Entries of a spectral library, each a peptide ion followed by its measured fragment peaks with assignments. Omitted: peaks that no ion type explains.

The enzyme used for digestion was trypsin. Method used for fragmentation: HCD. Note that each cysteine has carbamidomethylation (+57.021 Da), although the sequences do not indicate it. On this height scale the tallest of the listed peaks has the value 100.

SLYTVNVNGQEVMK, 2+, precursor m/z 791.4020
129.103 : 12% [y1-H2O]
130.086 : 7% [y1-NH3]
136.076 : 100% [imm(Y)]
147.113 : 18% [y1]
173.129 : 83% [a2]
186.124 : 8% [internal VN-CO]
201.124 : 55% [b2]
214.119 : 12% [internal VN]
237.124 : 17% [internal YT-CO]
247.108 : 33% [internal YT-H2O]
265.119 : 26% [internal YT]
278.153 : 22% [y2]
300.131 : 10% [internal NGQ]
315.131 : 7% [internal GQE]
315.167 : 8% [internal TVN]
346.177 : 13% [b3-H2O]
360.194 : 7% [y3-NH3]
364.187 : 21% [b3]
377.223 : 13% [y3]
447.225 : 43% [b4-H2O]
465.238 : 16% [b4]
506.263 : 15% [y4]
546.295 : 12% [b5-H2O]
634.326 : 8% [y5]
691.345 : 32% [y6]
788.366 : 11% [y7-NH3]
805.388 : 57% [y7]
873.448 : 13% [b8-H2O]
904.458 : 32% [y8]
1001.475 : 12% [y9-NH3]
1018.499 : 81% [y9]
1117.566 : 36% [y10]
1201.581 : 8% [y11-NH3]
1218.611 : 33% [y11]
1381.686 : 11% [y12]
Confidence in the match: very high